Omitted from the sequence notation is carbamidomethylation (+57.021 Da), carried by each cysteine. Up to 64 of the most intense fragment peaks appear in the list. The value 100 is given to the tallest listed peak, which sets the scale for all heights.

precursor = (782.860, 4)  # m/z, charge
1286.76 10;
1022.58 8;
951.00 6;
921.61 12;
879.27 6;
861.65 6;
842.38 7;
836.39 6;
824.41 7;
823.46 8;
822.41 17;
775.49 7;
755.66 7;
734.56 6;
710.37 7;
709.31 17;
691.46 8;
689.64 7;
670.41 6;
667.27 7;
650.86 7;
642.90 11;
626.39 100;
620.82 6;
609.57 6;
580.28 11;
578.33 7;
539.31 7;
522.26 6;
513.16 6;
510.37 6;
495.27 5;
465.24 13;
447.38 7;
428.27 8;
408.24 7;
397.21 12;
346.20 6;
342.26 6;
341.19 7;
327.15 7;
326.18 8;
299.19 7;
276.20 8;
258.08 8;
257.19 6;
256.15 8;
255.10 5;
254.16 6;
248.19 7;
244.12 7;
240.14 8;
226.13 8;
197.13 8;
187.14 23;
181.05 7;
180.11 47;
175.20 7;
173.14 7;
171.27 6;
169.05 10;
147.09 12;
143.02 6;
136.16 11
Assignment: LM(ox)GSNEGEFKAEGNSKFTYTVLEDGCTK
Conf.: highly likely
Next best: -
Mods: oxidation on M2; Molecular formula: C133H206N34O49S2; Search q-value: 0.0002; Observed mass: 3127.411 Da
Assignments: imm Y 136.16 | y1 147.09 | y2 248.19 | y3 408.24 | y4 465.24 | y5 580.28 | y6-18 691.46 | y6 709.31 | y6 isotope 710.37 | y7 822.41 | y7 isotope 823.46 | y8 921.61 | y9 1022.58 | y11 1286.76

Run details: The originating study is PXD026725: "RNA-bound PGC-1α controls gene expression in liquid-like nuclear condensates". Sample species: Mus musculus. Proteins were subjected to digestion with trypsin. Fragment tolerance: 0.5 m/z.